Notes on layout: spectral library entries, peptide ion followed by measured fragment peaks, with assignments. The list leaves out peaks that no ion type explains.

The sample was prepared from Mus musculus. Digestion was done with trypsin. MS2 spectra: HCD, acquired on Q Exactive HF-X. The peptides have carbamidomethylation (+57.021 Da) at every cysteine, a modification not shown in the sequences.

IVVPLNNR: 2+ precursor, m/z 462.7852
158.0925 <5> <y1-NH3+>
175.1192 <28> <y1+>
185.1650 <54> <a2+>
213.1599 <80> <b2+>
307.1748 <35> <y5++>
356.7102 <6> <y6++>
403.2028 <6> <y3+>
516.2921 <8> <y4+>
596.3118 <7> <y5-NH3+>
613.3434 <100> <y5+>
712.4102 <38> <y6+>
811.4788 <5> <y7+>
P(correct): 0.99

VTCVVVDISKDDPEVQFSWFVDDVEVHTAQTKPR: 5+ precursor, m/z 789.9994
101.0715 <17> <imm Q>
120.0811 <88> <imm F>
159.0917 <62> <imm W>
173.1288 <17> <a2+>
199.1445 <12> <int. VV>
201.1232 <29> <b2+>
227.1029 <12> <int. PE>
260.1072 <13> <int. CV>
343.1438 <15> <b3-H2O+>
361.1544 <13> <b3+>
460.2223 <22> <b4+>
559.2920 <23> <b5+>
633.3459 <16> <y11++>
690.8638 <26> <y12++>
748.3800 <64> <y13++>
773.3832 <17> <b7+>
779.3782 <30> <b14++>
797.9146 <73> <y14++>
801.4558 <12> <y7+>
871.4484 <100> <y15++>
938.5040 <21> <y8+>
964.4853 <58> <y16++>
999.4728 <16> <y17-NH3++>
1008.0070 <52> <y17++>
1081.5341 <28> <y18++>
1082.0382 <47> <y18++ isotope>
1299.6456 <20> <y22-NH3++>
1331.6465 <12> <b12+>
P(correct): 0.90